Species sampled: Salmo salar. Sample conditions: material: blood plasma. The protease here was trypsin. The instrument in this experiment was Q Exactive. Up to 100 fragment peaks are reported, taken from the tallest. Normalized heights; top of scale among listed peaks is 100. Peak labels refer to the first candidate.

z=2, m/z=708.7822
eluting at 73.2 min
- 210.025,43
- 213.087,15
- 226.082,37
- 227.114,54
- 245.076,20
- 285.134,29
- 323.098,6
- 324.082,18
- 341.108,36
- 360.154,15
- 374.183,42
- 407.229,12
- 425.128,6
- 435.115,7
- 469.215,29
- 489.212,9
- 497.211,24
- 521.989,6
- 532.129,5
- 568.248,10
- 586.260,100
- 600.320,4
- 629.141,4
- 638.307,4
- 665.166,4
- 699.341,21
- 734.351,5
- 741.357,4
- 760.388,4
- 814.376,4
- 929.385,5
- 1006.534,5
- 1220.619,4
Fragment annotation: y5 at 586.260; y2 at 227.114; y3 at 374.183; b2-H2O at 226.082; b3-H2O at 341.108; FH internal at 285.134; PDFH internal at 497.211; y6 at 699.341; DE internal at 245.076; PD internal at 213.087; PDF internal at 360.154; y5-H2O at 568.248; y4 at 489.212; y8 at 929.385; y7 at 814.376
Top hit: ENDEDDIPDFHA (very strong)
Modifications: none
Formula: C59H81N15O26
Precursor error: +1.5 ppm
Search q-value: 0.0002
Protein match: Fibrinogen alpha chain isoform X1 (fga, A0A1S3SBW9)
Location: 462-473
Neutral mass: 1415.550 Da
Specificity: one end was not made by the enzyme
Order not shown by the fragments: E1-E4, H11-A12